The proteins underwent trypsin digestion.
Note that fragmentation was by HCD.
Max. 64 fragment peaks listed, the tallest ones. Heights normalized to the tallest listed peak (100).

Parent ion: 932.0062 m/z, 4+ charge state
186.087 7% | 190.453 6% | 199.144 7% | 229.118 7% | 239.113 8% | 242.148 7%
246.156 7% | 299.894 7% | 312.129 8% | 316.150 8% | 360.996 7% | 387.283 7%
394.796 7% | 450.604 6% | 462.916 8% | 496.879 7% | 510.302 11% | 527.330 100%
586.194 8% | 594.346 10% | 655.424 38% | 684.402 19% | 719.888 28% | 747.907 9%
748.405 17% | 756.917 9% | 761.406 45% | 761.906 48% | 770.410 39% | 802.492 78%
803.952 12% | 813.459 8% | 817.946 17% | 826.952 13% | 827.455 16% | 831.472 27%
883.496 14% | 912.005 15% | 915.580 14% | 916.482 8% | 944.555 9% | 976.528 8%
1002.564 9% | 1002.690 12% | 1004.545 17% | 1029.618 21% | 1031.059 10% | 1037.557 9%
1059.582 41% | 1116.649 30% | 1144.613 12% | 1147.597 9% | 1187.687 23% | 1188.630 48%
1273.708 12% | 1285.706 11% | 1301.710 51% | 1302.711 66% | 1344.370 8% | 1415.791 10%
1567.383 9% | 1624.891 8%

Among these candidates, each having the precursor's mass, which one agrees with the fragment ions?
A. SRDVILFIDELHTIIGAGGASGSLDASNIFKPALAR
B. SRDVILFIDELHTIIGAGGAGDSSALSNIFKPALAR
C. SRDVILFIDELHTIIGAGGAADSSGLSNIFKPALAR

A - SRDVILFIDELHTIIGAGGASGSLDASNIFKPALAR. Matches (b and y ions) = 24 for A, 20 for B and 20 for C.

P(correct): 0.99
Interpreted peaks:
mz,ion
186.09,int. GAG
229.12,int. ID
239.11,int. HT
242.15,int. IGA
246.16,y2+
316.15,int. SLD
510.30,y5-NH3+
527.33,y5+
594.35,y11++
655.42,y6+
684.40,b6+
719.89,b12++
761.41,b13-H2O++
761.91,b13-H2O++ M+1
770.41,b13++
802.49,y7+
813.46,b7-H2O+
817.95,b14-H2O++
826.95,b14++
827.46,b14++ M+1
831.47,b7+
883.50,b15++
912.01,b16++
915.58,y8+
916.48,y19++
944.56,b8+
1004.55,b19++
1029.62,y9+
1031.06,b20-H2O++
1059.58,b9+
1116.65,y10+
1187.69,y11+
1188.63,b10+
1273.71,a11+
1301.71,b11+
1302.71,y12+
1415.79,y13+